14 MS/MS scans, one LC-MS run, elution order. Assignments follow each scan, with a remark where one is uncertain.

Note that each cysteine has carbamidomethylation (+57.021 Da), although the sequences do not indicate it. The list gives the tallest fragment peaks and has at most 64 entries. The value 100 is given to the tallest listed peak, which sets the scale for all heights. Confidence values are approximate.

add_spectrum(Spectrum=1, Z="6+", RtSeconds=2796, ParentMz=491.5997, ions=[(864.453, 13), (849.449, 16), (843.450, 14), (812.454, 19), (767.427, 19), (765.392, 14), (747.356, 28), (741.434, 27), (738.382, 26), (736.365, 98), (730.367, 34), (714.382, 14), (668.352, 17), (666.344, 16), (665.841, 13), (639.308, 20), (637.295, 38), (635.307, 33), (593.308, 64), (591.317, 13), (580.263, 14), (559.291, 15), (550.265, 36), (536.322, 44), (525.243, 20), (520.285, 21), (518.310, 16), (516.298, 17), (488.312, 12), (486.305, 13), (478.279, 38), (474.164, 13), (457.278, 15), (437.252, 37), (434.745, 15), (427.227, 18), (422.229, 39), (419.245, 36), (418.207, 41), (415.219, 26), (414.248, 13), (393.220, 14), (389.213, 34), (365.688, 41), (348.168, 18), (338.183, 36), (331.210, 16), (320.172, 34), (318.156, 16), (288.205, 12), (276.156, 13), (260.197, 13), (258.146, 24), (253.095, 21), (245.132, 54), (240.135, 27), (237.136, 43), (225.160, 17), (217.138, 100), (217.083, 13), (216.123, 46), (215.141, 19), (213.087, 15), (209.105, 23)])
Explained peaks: 736.365 -> y6 | 536.322 -> b5 | 237.136 -> b2 | 437.252 -> b4 | 338.183 -> b3 | 419.245 -> b8++ | 320.172 -> b3-H2O | 635.307 -> y5 | 258.146 -> y2-H2O | 520.285 -> y4 | 518.310 -> b5-H2O | 666.344 -> y11++ isotope | 318.156 -> y5++ | 765.392 -> y20+++ | 665.841 -> y11++ | 276.156 -> y2 | 864.453 -> y7
First choice: VHTVVISTQHAPDVKHDTIKTDMIEK with an M+2 precursor - 90%
Monoisotopic mass: 2941.5331 Da
Matched intensity: 30%
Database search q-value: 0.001
Neutral mass: 2943.555 Da (M+2 peak)

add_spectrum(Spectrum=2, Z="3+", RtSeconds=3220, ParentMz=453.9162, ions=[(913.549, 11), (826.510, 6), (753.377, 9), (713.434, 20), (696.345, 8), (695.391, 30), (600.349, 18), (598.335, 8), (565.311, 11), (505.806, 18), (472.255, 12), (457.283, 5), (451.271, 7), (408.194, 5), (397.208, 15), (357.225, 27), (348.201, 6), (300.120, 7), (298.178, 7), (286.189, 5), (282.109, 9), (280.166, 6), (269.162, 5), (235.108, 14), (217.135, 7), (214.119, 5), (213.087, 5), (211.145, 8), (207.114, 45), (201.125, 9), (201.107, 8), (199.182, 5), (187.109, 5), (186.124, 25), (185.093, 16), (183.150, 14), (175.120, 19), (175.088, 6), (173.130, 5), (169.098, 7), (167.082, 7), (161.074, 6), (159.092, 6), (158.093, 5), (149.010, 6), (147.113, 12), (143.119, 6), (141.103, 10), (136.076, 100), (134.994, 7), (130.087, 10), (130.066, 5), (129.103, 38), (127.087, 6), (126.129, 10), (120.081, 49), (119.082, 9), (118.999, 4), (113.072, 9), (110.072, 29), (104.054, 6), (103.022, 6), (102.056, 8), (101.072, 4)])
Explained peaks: 136.076 -> immonium Y | 207.114 -> a2 | 357.225 -> y3 | 713.434 -> y6 | 505.806 -> y9++ | 600.349 -> y5 | 235.108 -> b2 | 472.255 -> y4 | 913.549 -> y8 | 282.109 -> int DPS-H2O | 298.178 -> int PSL | 300.120 -> int DPS | 280.166 -> int PSL-H2O | 826.510 -> y7 | 457.283 -> y8++ | 286.189 -> y2 | 269.162 -> y2-NH3
First choice: AYDPSLLKDAPR(+14.02) - 20% or AYDPSLLKD(+14.02)APR - 5%
Neutral mass: 1358.727 Da

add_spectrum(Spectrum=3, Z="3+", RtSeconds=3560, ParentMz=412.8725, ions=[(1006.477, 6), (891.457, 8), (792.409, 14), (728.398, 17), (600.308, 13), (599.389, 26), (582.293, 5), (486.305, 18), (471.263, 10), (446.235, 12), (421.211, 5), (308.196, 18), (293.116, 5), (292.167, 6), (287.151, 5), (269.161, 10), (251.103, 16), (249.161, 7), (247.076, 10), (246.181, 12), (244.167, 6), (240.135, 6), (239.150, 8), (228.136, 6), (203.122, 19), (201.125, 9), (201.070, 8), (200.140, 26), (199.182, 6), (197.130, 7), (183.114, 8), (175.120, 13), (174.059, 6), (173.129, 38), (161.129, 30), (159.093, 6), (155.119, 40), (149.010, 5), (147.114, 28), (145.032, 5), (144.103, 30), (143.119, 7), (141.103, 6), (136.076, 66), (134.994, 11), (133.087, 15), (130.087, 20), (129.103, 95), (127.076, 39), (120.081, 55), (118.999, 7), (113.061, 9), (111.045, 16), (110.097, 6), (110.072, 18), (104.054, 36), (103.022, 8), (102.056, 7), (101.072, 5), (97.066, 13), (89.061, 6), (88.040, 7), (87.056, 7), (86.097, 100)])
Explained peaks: no ion series assigned
First choice: no peptide assigned
Neutral mass: 1235.596 Da

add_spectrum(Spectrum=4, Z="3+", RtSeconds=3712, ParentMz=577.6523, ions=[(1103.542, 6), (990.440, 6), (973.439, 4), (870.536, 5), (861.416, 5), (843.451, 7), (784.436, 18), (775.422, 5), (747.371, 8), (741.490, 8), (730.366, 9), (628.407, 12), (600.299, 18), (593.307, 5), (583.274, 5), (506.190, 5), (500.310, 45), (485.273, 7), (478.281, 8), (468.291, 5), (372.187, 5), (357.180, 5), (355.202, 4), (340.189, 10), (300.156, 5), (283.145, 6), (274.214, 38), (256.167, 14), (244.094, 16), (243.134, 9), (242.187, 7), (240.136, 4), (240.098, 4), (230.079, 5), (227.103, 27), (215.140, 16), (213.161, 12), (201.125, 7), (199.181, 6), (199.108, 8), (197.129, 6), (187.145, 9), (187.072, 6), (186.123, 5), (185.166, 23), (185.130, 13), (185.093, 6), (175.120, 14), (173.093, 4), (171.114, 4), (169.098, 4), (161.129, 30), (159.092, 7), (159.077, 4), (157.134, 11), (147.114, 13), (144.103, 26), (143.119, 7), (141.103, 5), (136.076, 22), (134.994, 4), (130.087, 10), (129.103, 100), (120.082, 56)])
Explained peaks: 120.082 -> immonium F | 500.310 -> y4 | 274.214 -> y2 | 161.129 -> y1 | 144.103 -> y1-NH3 | 600.299 -> b6 | 244.094 -> int GGE | 628.407 -> y5 | 340.189 -> int PEI | 747.371 -> b7 | 741.490 -> y6 | 485.273 -> b5 | 143.119 -> y1-H2O | 1103.542 -> b10 | 583.274 -> b6-NH3 | 300.156 -> int GEI | 186.123 -> b2 | 861.416 -> b8 | 870.536 -> y7 | 506.190 -> int DFNE | 372.187 -> b4 | 357.180 -> int NEL | 973.439 -> b9-NH3 | 169.098 -> b2-NH3 | 355.202 -> int KPE
First choice: KGGEIDFNELKPEIK(+14.02) - 65% or KGGEIDFNELKPE(+14.02)IK - 20%
Taxon: Kuenenia stuttgartiensis
Neutral mass: 1729.935 Da

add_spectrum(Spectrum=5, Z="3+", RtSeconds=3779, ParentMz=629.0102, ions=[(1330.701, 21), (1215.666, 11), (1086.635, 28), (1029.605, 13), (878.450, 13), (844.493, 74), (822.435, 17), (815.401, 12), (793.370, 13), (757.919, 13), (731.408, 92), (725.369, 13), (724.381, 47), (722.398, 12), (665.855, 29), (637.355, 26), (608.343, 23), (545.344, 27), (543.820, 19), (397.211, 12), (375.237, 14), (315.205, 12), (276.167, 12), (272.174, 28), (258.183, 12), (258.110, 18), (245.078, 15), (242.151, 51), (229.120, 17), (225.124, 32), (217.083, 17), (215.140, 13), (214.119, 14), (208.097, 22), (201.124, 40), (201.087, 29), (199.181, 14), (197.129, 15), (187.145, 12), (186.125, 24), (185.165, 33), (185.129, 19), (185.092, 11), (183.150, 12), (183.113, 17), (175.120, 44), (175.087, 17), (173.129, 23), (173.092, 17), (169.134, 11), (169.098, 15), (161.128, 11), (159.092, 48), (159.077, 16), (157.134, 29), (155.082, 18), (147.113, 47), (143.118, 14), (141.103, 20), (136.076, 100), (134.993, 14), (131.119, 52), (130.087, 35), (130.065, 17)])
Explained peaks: 731.408 -> y7 | 844.493 -> y8 | 242.151 -> b2 | 225.124 -> b2-NH3 | 665.855 -> y13++ | 1086.635 -> y11 | 545.344 -> y5 | 608.343 -> y12++ | 1330.701 -> y13 | 543.820 -> y11++ | 822.435 -> y16++ | 375.237 -> y3 | 1029.605 -> y10 | 757.919 -> y15++ | 276.167 -> y2 | 722.398 -> y14++ | 1215.666 -> y12
First choice: IQEAIDEGGKLGEGIVSR(+14.02) - 55%
Neutral mass: 1884.009 Da

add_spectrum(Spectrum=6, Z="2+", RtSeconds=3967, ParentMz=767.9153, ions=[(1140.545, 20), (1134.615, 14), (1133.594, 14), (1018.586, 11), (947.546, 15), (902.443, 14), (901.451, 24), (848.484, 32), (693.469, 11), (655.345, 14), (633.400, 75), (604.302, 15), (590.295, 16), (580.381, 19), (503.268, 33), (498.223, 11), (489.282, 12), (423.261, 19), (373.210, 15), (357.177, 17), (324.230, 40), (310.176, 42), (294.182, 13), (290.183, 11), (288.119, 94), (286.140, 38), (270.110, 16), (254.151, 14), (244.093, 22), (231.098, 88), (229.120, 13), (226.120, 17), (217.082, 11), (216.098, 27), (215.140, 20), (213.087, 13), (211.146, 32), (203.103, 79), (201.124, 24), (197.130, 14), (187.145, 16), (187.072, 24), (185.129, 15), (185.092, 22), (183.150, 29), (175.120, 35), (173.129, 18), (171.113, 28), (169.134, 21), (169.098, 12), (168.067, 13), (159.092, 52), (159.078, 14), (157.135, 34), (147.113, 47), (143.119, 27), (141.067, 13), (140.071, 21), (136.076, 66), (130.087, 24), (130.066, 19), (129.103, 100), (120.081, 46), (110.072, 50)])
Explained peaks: 129.103 -> y1-H2O | 288.119 -> b3 | 231.098 -> b2 | 203.103 -> a2 | 633.400 -> y5 | 136.076 -> immonium Y | 147.113 -> y1 | 310.176 -> y2 | 324.230 -> int PII | 286.140 -> int GLD | 848.484 -> y7 | 130.087 -> y1-NH3 | 423.261 -> y3 | 357.177 -> int GLDA | 270.110 -> b3-H2O | 947.546 -> y8 | 213.087 -> b2-H2O | 498.223 -> b5-H2O | 1018.586 -> y9
First choice: TEGLDAVSQPIIYK with an M+1 precursor - 99%
Monoisotopic mass: 1532.8086 Da
Matched intensity: 47%
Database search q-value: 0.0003
Taxon: Kuenenia stuttgartiensis
Neutral mass: 1533.816 Da (M+1 peak)

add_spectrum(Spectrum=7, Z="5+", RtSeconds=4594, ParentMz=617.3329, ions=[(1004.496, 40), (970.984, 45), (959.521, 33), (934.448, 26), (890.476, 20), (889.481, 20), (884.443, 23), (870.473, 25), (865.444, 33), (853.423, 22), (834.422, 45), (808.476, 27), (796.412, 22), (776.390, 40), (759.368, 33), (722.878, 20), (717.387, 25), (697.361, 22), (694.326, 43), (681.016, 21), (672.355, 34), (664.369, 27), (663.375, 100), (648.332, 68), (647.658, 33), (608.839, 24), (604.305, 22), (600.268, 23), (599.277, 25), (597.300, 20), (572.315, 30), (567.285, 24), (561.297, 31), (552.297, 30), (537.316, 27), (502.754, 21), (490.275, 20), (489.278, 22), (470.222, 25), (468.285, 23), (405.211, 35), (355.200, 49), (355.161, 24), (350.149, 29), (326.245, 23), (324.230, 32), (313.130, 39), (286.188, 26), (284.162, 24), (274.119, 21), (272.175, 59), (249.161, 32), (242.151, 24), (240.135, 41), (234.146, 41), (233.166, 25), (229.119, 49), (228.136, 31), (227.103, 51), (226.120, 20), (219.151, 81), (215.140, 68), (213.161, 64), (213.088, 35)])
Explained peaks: 219.151 -> a2 | 648.332 -> y6 | 355.200 -> int PEK | 970.984 -> y17++ | 234.146 -> y2 | 1004.496 -> y9 | 776.390 -> y7 | 672.355 -> y12++ | 759.368 -> y7-NH3 | 647.658 -> y17+++ | 561.297 -> y5 | 350.149 -> int PDH | 326.245 -> int IVL | 468.285 -> int PEKI | 796.412 -> y14++ | 502.754 -> y9++ | 722.878 -> y13++ | 889.481 -> y8
First choice: VFDPEKIVLVPDHFTPNKDIQSAQQSK with an M+2 precursor - 90%
Monoisotopic mass: 3079.5978 Da
Matched intensity: 31%
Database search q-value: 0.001
Taxon: Kuenenia stuttgartiensis
Neutral mass: 3081.628 Da (M+2 peak)

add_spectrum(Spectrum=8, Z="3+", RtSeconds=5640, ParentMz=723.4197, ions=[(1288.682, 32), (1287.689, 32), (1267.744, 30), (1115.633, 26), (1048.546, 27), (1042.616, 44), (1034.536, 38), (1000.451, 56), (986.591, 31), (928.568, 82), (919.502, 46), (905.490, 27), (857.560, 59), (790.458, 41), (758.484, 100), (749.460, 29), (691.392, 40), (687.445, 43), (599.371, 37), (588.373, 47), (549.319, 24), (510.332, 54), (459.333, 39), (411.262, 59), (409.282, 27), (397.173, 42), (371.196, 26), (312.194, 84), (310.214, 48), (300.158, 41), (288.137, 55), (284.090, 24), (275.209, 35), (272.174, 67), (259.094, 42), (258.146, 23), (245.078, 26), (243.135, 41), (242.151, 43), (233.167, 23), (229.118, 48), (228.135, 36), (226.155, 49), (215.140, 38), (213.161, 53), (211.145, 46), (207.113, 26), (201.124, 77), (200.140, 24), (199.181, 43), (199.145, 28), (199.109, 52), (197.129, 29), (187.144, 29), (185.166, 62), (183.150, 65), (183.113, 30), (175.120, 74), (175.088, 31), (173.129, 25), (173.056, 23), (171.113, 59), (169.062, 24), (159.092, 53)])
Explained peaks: 758.484 -> y7 | 312.194 -> b3 | 171.113 -> a2 | 411.262 -> b4 | 857.560 -> y8 | 510.332 -> b5 | 199.109 -> b2 | 310.214 -> int PIV | 588.373 -> y5 | 687.445 -> y6 | 300.158 -> int EVA | 459.333 -> y4 | 228.135 -> int GLG | 275.209 -> y2 | 1288.682 -> y12 isotope | 1287.689 -> y12 | 986.591 -> y9 | 749.460 -> b8-H2O | 409.282 -> int PIVV | 1115.633 -> y10 | 371.196 -> int AVEA | 549.319 -> y10-H2O++ | 258.146 -> int LSG
First choice: TPIVVLSGLGDEEVAVEALKK with an M+1 precursor - 99%
Monoisotopic mass: 2166.2148 Da
Matched intensity: 37%
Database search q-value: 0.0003
Taxon: Kuenenia stuttgartiensis
Neutral mass: 2167.237 Da (M+1 peak)

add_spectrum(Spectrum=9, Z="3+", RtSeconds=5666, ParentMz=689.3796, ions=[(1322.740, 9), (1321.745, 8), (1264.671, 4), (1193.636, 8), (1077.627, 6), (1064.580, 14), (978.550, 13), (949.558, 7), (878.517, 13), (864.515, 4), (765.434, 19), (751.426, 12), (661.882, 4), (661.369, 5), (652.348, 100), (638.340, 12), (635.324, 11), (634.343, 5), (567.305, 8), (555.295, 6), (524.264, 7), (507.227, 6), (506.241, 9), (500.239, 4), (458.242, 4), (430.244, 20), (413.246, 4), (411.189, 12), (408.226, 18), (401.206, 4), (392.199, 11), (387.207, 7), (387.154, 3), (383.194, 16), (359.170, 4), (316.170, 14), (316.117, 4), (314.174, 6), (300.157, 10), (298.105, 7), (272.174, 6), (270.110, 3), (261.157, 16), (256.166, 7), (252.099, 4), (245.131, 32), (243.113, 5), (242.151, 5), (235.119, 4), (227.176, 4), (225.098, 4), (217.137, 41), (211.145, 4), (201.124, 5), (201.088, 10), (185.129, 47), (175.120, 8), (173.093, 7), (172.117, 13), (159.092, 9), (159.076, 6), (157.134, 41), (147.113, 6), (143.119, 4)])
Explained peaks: 217.137 -> a2 | 245.131 -> b2 | 430.244 -> y4 | 316.170 -> b3 | 978.550 -> y9 | 751.426 -> y7 | 638.340 -> y6 | 1322.740 -> y12 isotope | 1321.745 -> y12 | 567.305 -> y5 | 175.120 -> y1 | 387.207 -> b4 | 256.166 -> int IAA | 1077.627 -> y10 | 661.369 -> y12++ | 864.515 -> y8 | 458.242 -> int PFVN
First choice: MIAAIQN(+0.98)PFVNIIAHPTGR with an M+2 precursor - 65% or MIAAIQ(+0.98)NPFVNIIAHPTGR with an M+2 precursor - 20%
Taxon: Kuenenia stuttgartiensis
Neutral mass: 2065.117 Da (M+2 peak)

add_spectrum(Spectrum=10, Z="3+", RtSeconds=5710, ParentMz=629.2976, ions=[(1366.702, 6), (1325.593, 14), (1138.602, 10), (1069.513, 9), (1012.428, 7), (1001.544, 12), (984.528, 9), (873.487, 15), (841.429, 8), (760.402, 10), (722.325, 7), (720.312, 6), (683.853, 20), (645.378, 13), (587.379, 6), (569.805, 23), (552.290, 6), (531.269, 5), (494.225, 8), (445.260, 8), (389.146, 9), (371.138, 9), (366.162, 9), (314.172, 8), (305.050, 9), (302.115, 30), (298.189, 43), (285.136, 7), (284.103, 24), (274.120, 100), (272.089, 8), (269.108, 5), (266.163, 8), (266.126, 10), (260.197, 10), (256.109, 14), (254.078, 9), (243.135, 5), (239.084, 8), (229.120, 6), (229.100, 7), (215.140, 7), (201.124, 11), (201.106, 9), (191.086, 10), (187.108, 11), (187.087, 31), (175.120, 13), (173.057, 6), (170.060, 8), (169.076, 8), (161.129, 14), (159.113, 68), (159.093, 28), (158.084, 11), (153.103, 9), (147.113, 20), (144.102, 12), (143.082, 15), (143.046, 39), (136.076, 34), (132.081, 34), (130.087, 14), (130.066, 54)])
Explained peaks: no ion series assigned
First choice: none found
Neutral mass: 1884.871 Da

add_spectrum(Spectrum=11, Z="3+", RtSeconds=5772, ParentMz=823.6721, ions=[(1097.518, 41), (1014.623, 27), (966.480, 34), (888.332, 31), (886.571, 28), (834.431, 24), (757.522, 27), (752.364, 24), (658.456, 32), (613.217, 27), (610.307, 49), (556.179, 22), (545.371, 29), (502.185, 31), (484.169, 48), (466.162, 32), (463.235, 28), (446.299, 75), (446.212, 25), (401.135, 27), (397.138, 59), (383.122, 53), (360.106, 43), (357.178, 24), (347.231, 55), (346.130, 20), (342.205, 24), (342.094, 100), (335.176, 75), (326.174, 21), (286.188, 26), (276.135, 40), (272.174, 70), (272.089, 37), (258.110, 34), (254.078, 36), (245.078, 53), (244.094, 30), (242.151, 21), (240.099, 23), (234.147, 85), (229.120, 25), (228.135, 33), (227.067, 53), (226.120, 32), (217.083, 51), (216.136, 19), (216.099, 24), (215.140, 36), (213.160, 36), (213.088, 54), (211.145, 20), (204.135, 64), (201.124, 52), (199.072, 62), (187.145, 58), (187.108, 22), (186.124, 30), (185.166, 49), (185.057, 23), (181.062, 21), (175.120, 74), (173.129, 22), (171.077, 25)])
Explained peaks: 342.094 -> b3-H2O | 335.176 -> y3 | 204.135 -> y2 | 227.067 -> b2-H2O | 245.078 -> b2 | 217.083 -> a2 | 610.307 -> y5 | 360.106 -> b3 | 1097.518 -> y9 | 966.480 -> y8 | 186.124 -> y2-H2O | 463.235 -> y4 | 446.212 -> y4-NH3 | 834.431 -> y7-NH3 | 752.364 -> y12++ | 357.178 -> int DQI | 187.108 -> y2-NH3
First choice: EDDMTDEEYDKMDQIFQMGK with an M+1 precursor - 90%
Monoisotopic mass: 2466.9865 Da
Matched intensity: 30%
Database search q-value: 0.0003
Neutral mass: 2467.994 Da (M+1 peak)

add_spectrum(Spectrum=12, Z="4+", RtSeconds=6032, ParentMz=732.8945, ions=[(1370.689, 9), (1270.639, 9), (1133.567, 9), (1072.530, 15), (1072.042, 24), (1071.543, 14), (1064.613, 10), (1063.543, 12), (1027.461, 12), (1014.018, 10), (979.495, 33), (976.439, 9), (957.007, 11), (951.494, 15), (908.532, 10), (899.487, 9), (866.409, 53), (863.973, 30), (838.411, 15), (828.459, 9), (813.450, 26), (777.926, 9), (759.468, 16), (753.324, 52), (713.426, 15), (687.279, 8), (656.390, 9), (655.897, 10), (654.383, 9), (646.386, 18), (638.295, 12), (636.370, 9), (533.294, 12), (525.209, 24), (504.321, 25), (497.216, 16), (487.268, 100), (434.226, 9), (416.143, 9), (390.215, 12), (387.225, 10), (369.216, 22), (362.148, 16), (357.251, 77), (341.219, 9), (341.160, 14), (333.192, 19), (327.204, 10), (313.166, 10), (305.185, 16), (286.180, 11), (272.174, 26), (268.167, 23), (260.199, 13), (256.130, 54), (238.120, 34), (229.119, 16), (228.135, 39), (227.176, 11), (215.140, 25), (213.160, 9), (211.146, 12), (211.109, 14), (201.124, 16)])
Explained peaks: 357.251 -> y3 | 256.130 -> b3-H2O | 863.973 -> y15++ | 813.450 -> y14++ | 504.321 -> y4 | 1072.042 -> y19++ isotope | 268.167 -> int LTA-H2O | 369.216 -> b4-H2O | 1071.543 -> y19++ | 260.199 -> y2 | 286.180 -> int LTA | 655.897 -> y11++ | 387.225 -> b4 | 1014.018 -> y18++ | 908.532 -> y8 | 777.926 -> y13++ | 654.383 -> b7-H2O | 416.143 -> int DDNA | 899.487 -> y16++
First choice: ATTILTAIDDNATAEDFVRPGHIFPLK with an M+2 precursor - 90%
Monoisotopic mass: 2925.5236 Da
Matched intensity: 32%
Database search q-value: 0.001
Taxon: Kuenenia stuttgartiensis
Neutral mass: 2927.549 Da (M+2 peak)

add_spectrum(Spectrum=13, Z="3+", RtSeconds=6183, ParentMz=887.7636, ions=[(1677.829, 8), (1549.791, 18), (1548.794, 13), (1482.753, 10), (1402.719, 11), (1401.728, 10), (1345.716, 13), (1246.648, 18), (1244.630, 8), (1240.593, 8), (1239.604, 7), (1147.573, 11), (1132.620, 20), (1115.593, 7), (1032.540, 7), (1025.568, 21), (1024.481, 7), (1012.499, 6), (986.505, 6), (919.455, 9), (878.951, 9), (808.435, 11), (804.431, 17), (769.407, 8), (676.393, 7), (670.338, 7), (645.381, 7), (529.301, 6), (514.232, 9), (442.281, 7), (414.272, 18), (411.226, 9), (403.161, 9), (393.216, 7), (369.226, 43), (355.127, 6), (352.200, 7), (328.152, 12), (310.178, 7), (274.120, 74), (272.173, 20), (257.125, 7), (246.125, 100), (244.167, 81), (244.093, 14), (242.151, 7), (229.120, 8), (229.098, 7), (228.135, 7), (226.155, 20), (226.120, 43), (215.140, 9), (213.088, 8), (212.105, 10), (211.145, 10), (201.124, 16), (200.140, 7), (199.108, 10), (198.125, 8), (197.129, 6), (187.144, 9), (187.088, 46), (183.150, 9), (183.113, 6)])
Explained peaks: 246.125 -> a2 | 244.167 -> y2 | 274.120 -> b2 | 226.155 -> y2-H2O | 414.272 -> y4 | 1246.648 -> y12 | 804.431 -> y8 | 244.093 -> int DGA | 1345.716 -> y13 | 1147.573 -> y11 | 1482.753 -> y14 | 403.161 -> b3 | 919.455 -> y9 | 257.125 -> int QGA | 1032.540 -> y10 | 529.301 -> y5
First choice: SWEDQGAQYLHVVDLDGAFDGLPK with an M+1 precursor - 95%
Monoisotopic mass: 2659.2554 Da
Matched intensity: 43%
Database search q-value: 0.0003
Taxon: Kuenenia stuttgartiensis
Neutral mass: 2660.269 Da (M+1 peak)

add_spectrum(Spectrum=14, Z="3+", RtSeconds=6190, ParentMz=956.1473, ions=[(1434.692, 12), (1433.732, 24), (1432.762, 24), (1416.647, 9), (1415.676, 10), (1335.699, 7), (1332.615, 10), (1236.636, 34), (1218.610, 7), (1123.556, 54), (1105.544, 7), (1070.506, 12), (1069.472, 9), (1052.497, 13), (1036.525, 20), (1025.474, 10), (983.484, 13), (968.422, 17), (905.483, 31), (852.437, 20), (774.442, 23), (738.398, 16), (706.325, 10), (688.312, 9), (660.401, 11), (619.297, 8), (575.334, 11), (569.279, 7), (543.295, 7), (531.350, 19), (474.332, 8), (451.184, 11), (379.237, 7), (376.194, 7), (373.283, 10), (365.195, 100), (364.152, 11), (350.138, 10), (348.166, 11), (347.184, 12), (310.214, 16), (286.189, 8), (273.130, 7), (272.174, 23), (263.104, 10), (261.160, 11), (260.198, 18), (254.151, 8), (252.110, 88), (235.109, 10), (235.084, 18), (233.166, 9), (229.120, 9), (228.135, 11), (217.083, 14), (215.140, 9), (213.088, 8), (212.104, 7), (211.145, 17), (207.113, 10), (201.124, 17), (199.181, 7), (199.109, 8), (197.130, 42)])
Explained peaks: 365.195 -> b3 | 252.110 -> b2 | 1123.556 -> y10 | 197.130 -> int PV | 1236.636 -> y11 | 905.483 -> y8 | 1432.762 -> y13 | 774.442 -> y7 | 852.437 -> b8 | 1036.525 -> y9 | 531.350 -> y5 | 235.084 -> b2-NH3 | 260.198 -> y2 | 211.145 -> int IP | 201.124 -> int LS | 738.398 -> b6 | 310.214 -> int PVL | 217.083 -> int DT | 983.484 -> b9 | 1052.497 -> b10-H2O | 347.184 -> b3-H2O | 1070.506 -> b10 | 660.401 -> y6 | 575.334 -> b5 | 451.184 -> int SFDT | 364.152 -> int FDT | 348.166 -> b3-NH3 | 1332.615 -> b12 | 207.113 -> int SF-CO | 263.104 -> int FD | 373.283 -> y3 | 235.109 -> int SF | 350.138 -> int SFD | 1416.647 -> b13-NH3 | 215.140 -> int TI | 619.297 -> int PLYGGM | 474.332 -> y4 | 199.109 -> int TP | 1335.699 -> y12 | 1105.544 -> y10-H2O
First choice: NHIPLYGGMSFDTPVLSMMNEGTILK with an M+1 precursor - 99%
Monoisotopic mass: 2864.3911 Da
Matched intensity: 76%
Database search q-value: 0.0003
Neutral mass: 2865.420 Da (M+1 peak)

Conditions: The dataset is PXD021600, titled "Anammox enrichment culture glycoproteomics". Species listed for the study: Candidatus Kuenenia stuttgartensis and Candidatus Brocadia sapporoensis. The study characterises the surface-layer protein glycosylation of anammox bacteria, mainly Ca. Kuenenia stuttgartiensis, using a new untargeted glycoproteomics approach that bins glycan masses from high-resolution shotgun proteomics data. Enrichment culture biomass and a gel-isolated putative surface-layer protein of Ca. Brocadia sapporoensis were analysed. Experimental condition: material: enrichment culture biomass. The protease here was trypsin. Peptides were fragmented with HCD and the spectra were recorded on Q Exactive.